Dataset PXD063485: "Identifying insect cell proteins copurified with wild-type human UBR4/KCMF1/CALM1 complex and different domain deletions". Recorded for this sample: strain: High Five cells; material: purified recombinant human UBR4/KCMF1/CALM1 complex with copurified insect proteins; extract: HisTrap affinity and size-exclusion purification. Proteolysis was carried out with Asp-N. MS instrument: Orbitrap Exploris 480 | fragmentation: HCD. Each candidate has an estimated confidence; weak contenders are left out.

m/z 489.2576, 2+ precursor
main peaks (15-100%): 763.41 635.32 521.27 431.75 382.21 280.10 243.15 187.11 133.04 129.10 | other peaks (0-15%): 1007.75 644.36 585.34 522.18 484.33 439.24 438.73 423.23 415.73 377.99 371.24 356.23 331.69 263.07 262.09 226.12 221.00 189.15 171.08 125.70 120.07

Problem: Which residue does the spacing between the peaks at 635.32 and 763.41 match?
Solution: The gap comes to 128.09. The residue that fits is lysine (K), residue mass 128.09.

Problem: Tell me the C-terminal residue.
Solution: Threonine, i.e. T.

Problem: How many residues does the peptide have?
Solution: 8 residues long.

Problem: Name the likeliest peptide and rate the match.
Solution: DVKNKIC[Carbamidomethyl]T - very high

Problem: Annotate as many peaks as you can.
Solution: y(1) (120.07), imm(C(cam)) (133.04), a(2) (187.11), internal KN (243.15), y(2)-H2O (262.09), y(2) (280.10), internal NKI (356.23), internal KNK (371.24), y(6)++ (382.21), y(7)-NH3++ (423.23), y(7)++ (431.75), internal KNKI (484.33), y(4) (521.27), b(5) (585.34), y(5) (635.32), y(6) (763.41)

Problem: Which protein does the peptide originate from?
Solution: Protein purity of essence (LOC113494523, A0A7E5VK81), residues 4457 to 4464.

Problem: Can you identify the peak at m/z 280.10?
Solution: m/z: 280.10 | Ion: y(2) | Description: the last 2 residues (CT), charge 1+

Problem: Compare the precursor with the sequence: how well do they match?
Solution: The mass error is -0.5 ppm, as the calculated m/z is 489.2579.

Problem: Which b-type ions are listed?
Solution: b5.